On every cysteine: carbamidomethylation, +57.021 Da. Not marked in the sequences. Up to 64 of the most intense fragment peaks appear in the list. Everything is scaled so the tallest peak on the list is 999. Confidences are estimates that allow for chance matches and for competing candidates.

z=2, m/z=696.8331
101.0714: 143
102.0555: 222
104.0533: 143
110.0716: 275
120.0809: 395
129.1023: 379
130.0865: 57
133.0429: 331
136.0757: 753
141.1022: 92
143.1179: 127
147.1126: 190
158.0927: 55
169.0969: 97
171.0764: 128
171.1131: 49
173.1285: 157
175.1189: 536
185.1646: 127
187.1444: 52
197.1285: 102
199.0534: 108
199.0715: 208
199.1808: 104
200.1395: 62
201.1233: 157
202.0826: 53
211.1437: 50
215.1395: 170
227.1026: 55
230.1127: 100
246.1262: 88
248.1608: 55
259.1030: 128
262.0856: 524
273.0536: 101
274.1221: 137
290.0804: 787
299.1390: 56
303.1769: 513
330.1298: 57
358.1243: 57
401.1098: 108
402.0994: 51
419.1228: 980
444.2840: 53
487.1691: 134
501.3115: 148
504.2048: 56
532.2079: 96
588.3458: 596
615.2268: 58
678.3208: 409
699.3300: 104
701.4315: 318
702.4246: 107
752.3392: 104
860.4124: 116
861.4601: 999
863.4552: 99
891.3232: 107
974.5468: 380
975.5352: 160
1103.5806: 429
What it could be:
  CEEICISGGLVR, probability 0.99
Modified residues: only the fixed ones
Calculated monoisotopic mass: 1391.6537 Da
Error: -1.5 ppm
Matched intensity: 54%
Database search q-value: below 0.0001
Residues the ladder does not order: C1-E2, G8-V11
Assignments: 102.0555 -> E immonium | 133.0429 -> a1 | 143.1179 -> internal GL-CO | 158.0927 -> y1-NH3 | 171.1131 -> internal GL | 173.1285 -> internal IS-CO | 175.1189 -> y1 | 201.1233 -> internal IS | 202.0826 -> internal SGG | 246.1262 -> internal IC-CO | 262.0856 -> a2 | 274.1221 -> internal IC | 290.0804 -> b2 | 401.1098 -> b3-H2O | 419.1228 -> b3 | 501.3115 -> y5 | 532.2079 -> b4 | 588.3458 -> y6 | 701.4315 -> y7 | 861.4601 -> y8 | 974.5468 -> y9 | 1103.5806 -> y10

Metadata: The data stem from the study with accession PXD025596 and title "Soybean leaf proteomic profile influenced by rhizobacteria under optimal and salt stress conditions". Sample source (organism): Glycine max. For digestion, trypsin was used. The instrument used was Q Exactive HF.